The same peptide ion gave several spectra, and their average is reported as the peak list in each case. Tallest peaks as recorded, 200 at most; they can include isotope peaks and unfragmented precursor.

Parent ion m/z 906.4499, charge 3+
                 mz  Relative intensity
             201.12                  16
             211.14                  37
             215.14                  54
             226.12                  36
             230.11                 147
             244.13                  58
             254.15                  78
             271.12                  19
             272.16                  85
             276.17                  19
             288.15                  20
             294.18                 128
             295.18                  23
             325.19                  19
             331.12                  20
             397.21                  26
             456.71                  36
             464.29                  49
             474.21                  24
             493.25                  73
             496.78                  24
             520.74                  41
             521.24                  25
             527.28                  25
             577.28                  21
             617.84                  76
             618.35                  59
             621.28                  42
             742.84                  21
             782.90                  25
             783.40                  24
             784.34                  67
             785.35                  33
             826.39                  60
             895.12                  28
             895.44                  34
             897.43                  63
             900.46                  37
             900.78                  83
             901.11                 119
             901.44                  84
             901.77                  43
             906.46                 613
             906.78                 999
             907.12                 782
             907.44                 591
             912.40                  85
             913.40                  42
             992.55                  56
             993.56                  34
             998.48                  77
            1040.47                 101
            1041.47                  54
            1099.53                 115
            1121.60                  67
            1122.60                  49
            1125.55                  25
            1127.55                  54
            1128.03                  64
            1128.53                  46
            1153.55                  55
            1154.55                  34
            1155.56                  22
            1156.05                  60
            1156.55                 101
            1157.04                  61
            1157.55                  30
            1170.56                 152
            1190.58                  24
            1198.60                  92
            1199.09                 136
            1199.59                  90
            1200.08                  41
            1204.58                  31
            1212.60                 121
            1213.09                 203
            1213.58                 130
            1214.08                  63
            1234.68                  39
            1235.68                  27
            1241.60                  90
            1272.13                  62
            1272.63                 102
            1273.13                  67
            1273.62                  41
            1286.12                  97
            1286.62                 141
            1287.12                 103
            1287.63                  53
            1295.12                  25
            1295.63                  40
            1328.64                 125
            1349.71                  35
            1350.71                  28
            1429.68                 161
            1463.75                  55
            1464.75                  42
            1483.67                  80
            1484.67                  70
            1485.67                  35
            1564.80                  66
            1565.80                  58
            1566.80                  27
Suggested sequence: MRGEFYQQLTNDLETARAEGLFK
Match confidence: almost certain, 99%
Elemental formula: C119H185N33O38S | Intensity explained: 75% | Bonds covered: 16 of 22 | From protein: 2-amino-3-ketobutyrate coenzyme A ligase (kbl, P0AB77) | Protein positions: 1-23 | Species: Escherichia coli
Peak identities: 215.14 internal LT | 271.12 b2-NH3+ | 276.17 y2-H2O+ | 288.15 b2+ | 294.18 y2+ | 295.18 y2+ 13C | 331.12 internal TND | 456.71 b7++ | 464.29 y4+ | 474.21 b4+ | 496.78 y9++ | 520.74 b8++ | 521.24 b8++ 13C | 577.28 b9++ | 617.84 y11++ | 618.35 y11++ 13C | 621.28 b5+ | 782.90 y14++ | 783.40 y14++ 13C | 784.34 b6+ | 785.35 b6+ 13C | 900.46 p-H2O+++ | 900.78 p-NH3+++ | 901.11 p-NH3+++ 13C | 901.44 p-NH3+++ 13C2 | 901.77 p-NH3+++ 13C3 | 906.46 p+++ | 906.78 p+++ 13C | 907.12 p+++ 13C2 | 907.44 p+++ 13C3 | 912.40 b7+ | 913.40 b7+ 13C | 992.55 y9+ | 993.56 y9+ 13C | 1040.47 b8+ | 1041.47 b8+ 13C | 1121.60 y10+ | 1122.60 y10+ 13C | 1125.55 a9+ | 1127.55 b19++ | 1128.03 b19++ 13C | 1128.53 b19++ 13C2 | 1153.55 b9+ | 1154.55 b9+ 13C | 1155.56 b9+ 13C2 | 1156.05 b20++ | 1156.55 b20++ 13C | 1157.04 b20++ 13C2 | 1157.55 b20++ 13C3 | 1212.60 b21++ | 1213.09 b21++ 13C | 1213.58 b21++ 13C2 | 1214.08 b21++ 13C3 | 1234.68 y11+ | 1235.68 y11+ 13C | 1286.12 b22++ | 1286.62 b22++ 13C | 1287.12 b22++ 13C2 | 1287.63 b22++ 13C3 | 1349.71 y12+ | 1350.71 y12+ 13C | 1463.75 y13+ | 1464.75 y13+ 13C | 1483.67 b12+ | 1484.67 b12+ 13C | 1485.67 b12+ 13C2 | 1564.80 y14+ | 1565.80 y14+ 13C | 1566.80 y14+ 13C2

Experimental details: This one is from Escherichia coli. Peptides were fragmented with HCD.